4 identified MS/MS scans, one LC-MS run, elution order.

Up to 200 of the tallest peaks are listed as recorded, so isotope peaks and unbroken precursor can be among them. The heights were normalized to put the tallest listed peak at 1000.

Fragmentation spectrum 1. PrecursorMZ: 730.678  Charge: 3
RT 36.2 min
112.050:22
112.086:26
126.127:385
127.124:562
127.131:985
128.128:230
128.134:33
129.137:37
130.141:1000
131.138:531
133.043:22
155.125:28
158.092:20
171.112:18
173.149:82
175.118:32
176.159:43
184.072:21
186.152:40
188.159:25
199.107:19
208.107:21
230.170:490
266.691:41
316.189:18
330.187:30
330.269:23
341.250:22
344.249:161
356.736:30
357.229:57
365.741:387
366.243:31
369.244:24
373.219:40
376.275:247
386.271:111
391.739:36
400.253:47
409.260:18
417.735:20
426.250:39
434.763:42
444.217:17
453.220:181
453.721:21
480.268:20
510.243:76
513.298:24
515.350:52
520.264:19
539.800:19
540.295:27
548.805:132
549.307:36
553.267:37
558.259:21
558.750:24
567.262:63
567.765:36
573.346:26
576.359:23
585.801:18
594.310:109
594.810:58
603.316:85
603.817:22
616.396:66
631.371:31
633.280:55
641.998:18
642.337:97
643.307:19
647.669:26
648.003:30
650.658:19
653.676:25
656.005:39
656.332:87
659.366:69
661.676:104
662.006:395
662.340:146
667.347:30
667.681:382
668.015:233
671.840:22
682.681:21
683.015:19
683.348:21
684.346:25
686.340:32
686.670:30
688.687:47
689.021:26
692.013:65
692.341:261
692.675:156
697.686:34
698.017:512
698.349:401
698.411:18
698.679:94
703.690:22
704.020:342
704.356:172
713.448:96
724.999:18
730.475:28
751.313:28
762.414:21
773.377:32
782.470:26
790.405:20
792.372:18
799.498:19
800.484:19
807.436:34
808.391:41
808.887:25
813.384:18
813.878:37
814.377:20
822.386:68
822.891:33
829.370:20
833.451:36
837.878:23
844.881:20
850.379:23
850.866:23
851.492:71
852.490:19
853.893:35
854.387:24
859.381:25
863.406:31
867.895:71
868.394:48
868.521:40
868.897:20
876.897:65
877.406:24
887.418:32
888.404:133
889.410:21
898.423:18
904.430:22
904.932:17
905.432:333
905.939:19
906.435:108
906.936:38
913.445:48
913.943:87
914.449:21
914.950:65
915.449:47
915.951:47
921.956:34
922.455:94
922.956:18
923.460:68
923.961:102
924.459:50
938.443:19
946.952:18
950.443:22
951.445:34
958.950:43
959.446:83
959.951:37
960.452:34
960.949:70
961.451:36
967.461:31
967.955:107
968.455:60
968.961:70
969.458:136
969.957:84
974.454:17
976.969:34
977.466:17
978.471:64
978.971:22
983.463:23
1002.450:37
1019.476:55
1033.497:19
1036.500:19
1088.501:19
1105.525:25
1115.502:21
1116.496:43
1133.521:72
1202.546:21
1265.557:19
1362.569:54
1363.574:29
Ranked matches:
- [+229.1629]-RGSEMDNNC[+57.0215]S[+79.9663]PTRK[+229.1629] - confident
Molecular formula: C78[13C]8H147N26[15N]2O32PS2 | Protein: Methyl-CpG-binding domain protein 4 (MBD4, O95243) | Location: 378-391 | Observed mass: 2189.012 Da
Assigned peaks: 376.275 = y1 | 266.691 = y2^2 | 365.741 = y4^2 | 386.271 = b1 | 659.366 = b4 | 330.187 = b4^2 | 790.405 = b5 | 905.432 = b6 | 453.220 = b6^2 | 1019.476 = b7 | 510.243 = b7^2 | 1133.521 = b8 | 567.262 = b8^2 | 515.350 = y2-NH3 | 616.396 = y3-NH3 | 713.448 = y4-NH3 | 356.736 = y4-H2O^2 | 357.229 = y4-NH3^2 | 799.498 = y5-H3PO4 | 400.253 = y5-H3PO4^2 | 480.268 = y6-H3PO4^2 | 594.310 = y8-H3PO4^2 | 853.893 = y13-H3PO4^2 | 513.298 = b3-NH3 | 642.337 = b4-NH3 | 773.377 = b5-NH3 | 887.418 = b6-H2O | 888.404 = b6-NH3 | 444.217 = b6-H2O^2 | 1002.450 = b7-NH3 | 1115.502 = b8-H2O | 1116.496 = b8-NH3 | 558.259 = b8-H2O^2 | 558.750 = b8-NH3^2 | 1362.569 = b10-H3PO4 | 631.371 = a4 | 762.414 = a5 | 1105.525 = a8 | 698.017 = p-H3PO4^3 | 724.999 = p-NH3^3 | 112.086 = immonium R-NH3 | 133.043 = immonium C(cam) | 230.170 = intact tag | 126.127 = reporter | 127.124 = reporter | 127.131 = reporter | 128.128 = reporter | 128.134 = reporter | 129.137 = reporter | 130.141 = reporter | 131.138 = reporter | 366.243 = y4^2 iso1 | 453.721 = b6^2 iso1 | 567.765 = b8^2 iso1 | 594.810 = y8-H3PO4^2 iso1 | 698.349 = p-H3PO4^3 iso1 | 698.679 = p-H3PO4^3 iso2 | 889.410 = b6-NH3 iso1 | 906.435 = b6 iso1 | 1363.574 = b10-H3PO4 iso1

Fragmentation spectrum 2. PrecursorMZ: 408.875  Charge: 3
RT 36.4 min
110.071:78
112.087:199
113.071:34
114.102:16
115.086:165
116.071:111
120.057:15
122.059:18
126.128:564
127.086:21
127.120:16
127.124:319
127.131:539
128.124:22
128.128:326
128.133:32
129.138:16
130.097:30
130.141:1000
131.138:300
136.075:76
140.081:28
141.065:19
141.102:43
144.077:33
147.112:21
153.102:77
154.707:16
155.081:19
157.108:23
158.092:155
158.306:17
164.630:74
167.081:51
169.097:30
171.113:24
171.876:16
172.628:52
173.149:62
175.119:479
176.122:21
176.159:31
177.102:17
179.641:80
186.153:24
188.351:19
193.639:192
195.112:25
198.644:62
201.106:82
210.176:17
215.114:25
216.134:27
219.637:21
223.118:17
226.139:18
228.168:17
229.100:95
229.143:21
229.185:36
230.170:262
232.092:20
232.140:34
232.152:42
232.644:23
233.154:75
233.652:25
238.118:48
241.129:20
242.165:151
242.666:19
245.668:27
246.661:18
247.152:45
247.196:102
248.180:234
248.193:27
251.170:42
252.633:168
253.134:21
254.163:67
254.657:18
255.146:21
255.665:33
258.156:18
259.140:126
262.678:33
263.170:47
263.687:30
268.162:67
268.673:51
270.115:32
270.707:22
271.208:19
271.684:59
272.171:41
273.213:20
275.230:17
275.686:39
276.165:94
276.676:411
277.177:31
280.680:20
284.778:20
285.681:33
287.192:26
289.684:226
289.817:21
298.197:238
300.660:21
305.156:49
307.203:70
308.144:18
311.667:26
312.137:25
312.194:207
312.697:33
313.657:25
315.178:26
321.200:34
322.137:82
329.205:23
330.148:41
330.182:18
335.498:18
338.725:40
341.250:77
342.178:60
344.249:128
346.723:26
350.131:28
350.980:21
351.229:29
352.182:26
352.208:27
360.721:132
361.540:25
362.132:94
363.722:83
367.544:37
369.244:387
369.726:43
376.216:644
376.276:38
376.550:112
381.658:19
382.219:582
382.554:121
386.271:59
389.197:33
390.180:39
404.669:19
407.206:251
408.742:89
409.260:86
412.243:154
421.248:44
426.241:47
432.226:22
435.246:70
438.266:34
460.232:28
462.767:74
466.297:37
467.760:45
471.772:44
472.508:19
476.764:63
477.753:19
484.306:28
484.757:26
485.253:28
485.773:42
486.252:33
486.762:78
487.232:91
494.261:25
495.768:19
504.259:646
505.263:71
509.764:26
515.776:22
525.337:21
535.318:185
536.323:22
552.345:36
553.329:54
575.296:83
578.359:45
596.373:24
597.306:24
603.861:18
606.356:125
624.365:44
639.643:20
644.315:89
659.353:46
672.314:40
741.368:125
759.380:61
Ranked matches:
- [+229.1629]-RPS[+79.9663]APMTR - confident
Molecular formula: C45[13C]4H87N15[15N]O16PS | Protein: Tubulin polyglutamylase complex subunit 1 (TPGS1, Q6ZTW0) | Location: 264-271 | Observed mass: 1223.603 Da
Assigned peaks: 175.119 = y1 | 276.165 = y2 | 407.206 = y3 | 504.259 = y4 | 252.633 = y4^2 | 575.296 = y5 | 386.271 = b1 | 193.639 = b1^2 | 242.165 = b2^2 | 157.108 = y1-H2O | 158.092 = y1-NH3 | 258.156 = y2-H2O | 259.140 = y2-NH3 | 389.197 = y3-H2O | 390.180 = y3-NH3 | 486.252 = y4-H2O | 487.232 = y4-NH3 | 644.315 = y6-H3PO4 | 741.368 = y7-H3PO4 | 466.297 = b2-NH3 | 233.652 = b2-NH3^2 | 552.345 = b3-H3PO4 | 276.676 = b3-H3PO4^2 | 312.194 = b4-H3PO4^2 | 360.721 = b5-H3PO4^2 | 426.241 = b6-H3PO4^2 | 476.764 = b7-H3PO4^2 | 376.216 = p-H3PO4^3 | 141.102 = internal AP-CO | 169.097 = internal AP | 201.106 = internal PM-CO | 229.100 = internal PM | 312.137 = internal PMT-H2O | 330.148 = internal PMT | 112.087 = immonium R-NH3 | 230.170 = intact tag | 126.128 = reporter | 127.120 = reporter | 127.124 = reporter | 127.131 = reporter | 128.124 = reporter | 128.128 = reporter | 128.133 = reporter | 129.138 = reporter | 130.141 = reporter | 131.138 = reporter | 176.122 = y1 iso1 | 242.666 = b2^2 iso1 | 253.134 = y4^2 iso1 | 277.177 = b3-H3PO4^2 iso1 | 312.697 = b4-H3PO4^2 iso1 | 376.550 = p-H3PO4^3 iso1 | 505.263 = y4 iso1

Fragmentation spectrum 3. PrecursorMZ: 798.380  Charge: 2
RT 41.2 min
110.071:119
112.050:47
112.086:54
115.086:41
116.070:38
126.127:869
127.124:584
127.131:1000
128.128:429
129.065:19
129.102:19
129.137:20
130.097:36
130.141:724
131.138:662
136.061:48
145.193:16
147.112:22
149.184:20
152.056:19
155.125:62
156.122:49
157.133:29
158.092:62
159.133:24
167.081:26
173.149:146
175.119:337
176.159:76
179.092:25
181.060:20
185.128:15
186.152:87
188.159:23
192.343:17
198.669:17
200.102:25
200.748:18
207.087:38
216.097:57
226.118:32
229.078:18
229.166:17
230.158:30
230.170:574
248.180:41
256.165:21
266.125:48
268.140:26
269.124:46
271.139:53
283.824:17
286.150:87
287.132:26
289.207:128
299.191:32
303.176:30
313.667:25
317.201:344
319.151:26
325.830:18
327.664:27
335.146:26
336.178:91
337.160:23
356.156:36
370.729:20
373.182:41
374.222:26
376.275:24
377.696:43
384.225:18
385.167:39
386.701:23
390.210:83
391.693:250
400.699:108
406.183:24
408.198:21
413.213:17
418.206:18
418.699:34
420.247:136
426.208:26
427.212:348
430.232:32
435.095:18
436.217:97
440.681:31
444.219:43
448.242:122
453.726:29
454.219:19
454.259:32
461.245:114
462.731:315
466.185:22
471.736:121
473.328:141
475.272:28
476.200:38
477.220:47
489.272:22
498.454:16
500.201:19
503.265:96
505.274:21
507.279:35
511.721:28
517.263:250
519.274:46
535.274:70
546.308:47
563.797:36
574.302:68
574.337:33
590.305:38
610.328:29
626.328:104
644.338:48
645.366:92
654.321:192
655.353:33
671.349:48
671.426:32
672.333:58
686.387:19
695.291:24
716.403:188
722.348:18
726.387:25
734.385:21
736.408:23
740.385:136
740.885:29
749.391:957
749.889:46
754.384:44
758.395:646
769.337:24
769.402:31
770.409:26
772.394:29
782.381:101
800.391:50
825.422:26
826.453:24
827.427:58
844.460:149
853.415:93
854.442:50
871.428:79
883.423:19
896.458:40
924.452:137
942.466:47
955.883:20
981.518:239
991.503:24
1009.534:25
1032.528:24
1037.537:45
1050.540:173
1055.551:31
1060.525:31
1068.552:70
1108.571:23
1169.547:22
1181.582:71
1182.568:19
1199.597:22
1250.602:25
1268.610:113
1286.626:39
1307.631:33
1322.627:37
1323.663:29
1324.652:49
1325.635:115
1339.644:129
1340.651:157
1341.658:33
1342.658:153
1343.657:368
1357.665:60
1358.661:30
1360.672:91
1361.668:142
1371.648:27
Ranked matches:
- [+229.1629]-SMS[+79.9663]HQAAIASQR - confident
Molecular formula: C59[13C]4H108N20[15N]O23PS | Protein: Vacuolar protein sorting-associated protein 26B (VPS26B, Q4G0F5) | Location: 302-313 | Observed mass: 1594.745 Da
Assigned peaks: 175.119 = y1 | 303.176 = y2 | 390.210 = y3 | 461.245 = y4 | 645.366 = y6 | 716.403 = y7 | 844.460 = y8 | 981.518 = y9 | 317.201 = b1 | 448.242 = b2 | 476.200 = b6^2 | 511.721 = b7^2 | 158.092 = y1-NH3 | 286.150 = y2-NH3 | 373.182 = y3-NH3 | 444.219 = y4-NH3 | 826.453 = y8-H2O | 827.427 = y8-NH3 | 1050.540 = y10-H3PO4 | 1181.582 = y11-H3PO4 | 430.232 = b2-H2O | 517.263 = b3-H3PO4 | 654.321 = b4-H3PO4 | 782.381 = b5-H3PO4 | 853.415 = b6-H3PO4 | 427.212 = b6-H3PO4^2 | 924.452 = b7-H3PO4 | 462.731 = b7-H3PO4^2 | 1037.537 = b8-H3PO4 | 519.274 = b8-H3PO4^2 | 1108.571 = b9-H3PO4 | 1323.663 = b11-H3PO4 | 289.207 = a1 | 420.247 = a2 | 749.391 = p-H3PO4^2 | 157.133 = internal AI-CO | 185.128 = internal AI | 200.102 = internal QA | 216.097 = internal SQ | 256.165 = internal AAI | 266.125 = internal HQ | 269.124 = internal ASQ-H2O | 271.139 = internal QAA | 287.132 = internal ASQ | 337.160 = internal HQA | 384.225 = internal QAAI | 408.198 = internal HQAA | 110.071 = immonium H | 112.086 = immonium R-NH3 | 230.170 = intact tag | 126.127 = reporter | 127.124 = reporter | 127.131 = reporter | 128.128 = reporter | 129.137 = reporter | 130.141 = reporter | 131.138 = reporter | 749.889 = p-H3PO4^2 iso1

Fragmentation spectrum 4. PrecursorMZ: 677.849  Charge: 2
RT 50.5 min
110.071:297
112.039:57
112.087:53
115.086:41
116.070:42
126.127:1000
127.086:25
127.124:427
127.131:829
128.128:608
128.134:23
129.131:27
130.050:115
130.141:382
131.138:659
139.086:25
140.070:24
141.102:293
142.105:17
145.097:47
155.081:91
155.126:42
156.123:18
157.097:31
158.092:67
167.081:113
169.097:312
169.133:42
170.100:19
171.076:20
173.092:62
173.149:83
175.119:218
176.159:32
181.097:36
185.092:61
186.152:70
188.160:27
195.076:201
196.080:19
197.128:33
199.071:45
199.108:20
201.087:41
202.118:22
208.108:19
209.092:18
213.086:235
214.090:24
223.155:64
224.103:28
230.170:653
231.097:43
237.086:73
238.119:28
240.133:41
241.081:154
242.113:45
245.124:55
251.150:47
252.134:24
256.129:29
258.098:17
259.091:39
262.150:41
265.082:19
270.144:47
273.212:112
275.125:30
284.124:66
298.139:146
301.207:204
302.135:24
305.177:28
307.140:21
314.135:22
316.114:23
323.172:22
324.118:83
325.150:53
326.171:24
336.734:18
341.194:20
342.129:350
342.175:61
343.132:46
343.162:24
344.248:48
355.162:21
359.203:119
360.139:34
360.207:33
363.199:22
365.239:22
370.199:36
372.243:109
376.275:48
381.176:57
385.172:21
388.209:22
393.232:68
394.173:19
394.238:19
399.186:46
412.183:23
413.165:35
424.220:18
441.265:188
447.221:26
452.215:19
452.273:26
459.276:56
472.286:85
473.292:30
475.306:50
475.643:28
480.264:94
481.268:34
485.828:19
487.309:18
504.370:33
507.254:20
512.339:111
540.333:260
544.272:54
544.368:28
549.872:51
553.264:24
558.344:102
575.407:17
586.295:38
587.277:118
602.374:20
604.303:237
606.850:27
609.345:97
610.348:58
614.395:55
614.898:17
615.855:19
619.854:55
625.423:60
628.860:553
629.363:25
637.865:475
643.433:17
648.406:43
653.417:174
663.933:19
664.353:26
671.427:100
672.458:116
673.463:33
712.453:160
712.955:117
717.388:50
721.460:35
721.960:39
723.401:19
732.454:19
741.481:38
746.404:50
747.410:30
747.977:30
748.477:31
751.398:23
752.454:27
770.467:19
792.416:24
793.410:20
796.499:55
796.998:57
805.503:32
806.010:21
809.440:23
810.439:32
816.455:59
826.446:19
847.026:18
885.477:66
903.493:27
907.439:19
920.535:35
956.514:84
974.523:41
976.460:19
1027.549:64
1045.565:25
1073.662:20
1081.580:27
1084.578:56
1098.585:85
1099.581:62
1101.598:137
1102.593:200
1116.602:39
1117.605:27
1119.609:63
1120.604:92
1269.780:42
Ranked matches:
- [+229.1629]-AAS[+79.9663]VIPGSTSR - confident
Molecular formula: C51[13C]4H97N15[15N]O21P | Protein: Calcium/calmodulin-dependent protein kinase kinase 1 (CAMKK1, Q8N5S9) | Location: 50-60 | Observed mass: 1353.683 Da
Assigned peaks: 175.119 = y1 | 262.150 = y2 | 363.199 = y3 | 507.254 = y5 | 604.303 = y6 | 717.388 = y7 | 816.455 = y8 | 301.207 = b1 | 372.243 = b2 | 751.398 = b5 | 158.092 = y1-NH3 | 245.124 = y2-NH3 | 586.295 = y6-H2O | 587.277 = y6-NH3 | 885.477 = y9-H3PO4 | 956.514 = y10-H3PO4 | 441.265 = b3-H3PO4 | 540.333 = b4-H3PO4 | 653.417 = b5-H3PO4 | 273.212 = a1 | 344.248 = a2 | 723.401 = a5 | 628.860 = p-H3PO4^2 | 224.103 = internal PGS-H2O | 242.113 = internal PGS | 343.162 = internal PGST | 112.087 = immonium R-NH3 | 230.170 = intact tag | 126.127 = reporter | 127.124 = reporter | 127.131 = reporter | 128.128 = reporter | 128.134 = reporter | 129.131 = reporter | 130.141 = reporter | 131.138 = reporter | 629.363 = p-H3PO4^2 iso1

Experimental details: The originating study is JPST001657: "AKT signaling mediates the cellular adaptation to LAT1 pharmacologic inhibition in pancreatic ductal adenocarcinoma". This one is from Homo sapiens. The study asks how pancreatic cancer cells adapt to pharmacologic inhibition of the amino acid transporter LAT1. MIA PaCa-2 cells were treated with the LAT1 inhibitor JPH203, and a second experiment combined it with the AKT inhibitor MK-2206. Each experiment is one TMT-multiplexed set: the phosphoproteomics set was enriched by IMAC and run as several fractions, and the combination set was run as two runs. Digestion enzyme: trypsin. Acquired on Q Exactive.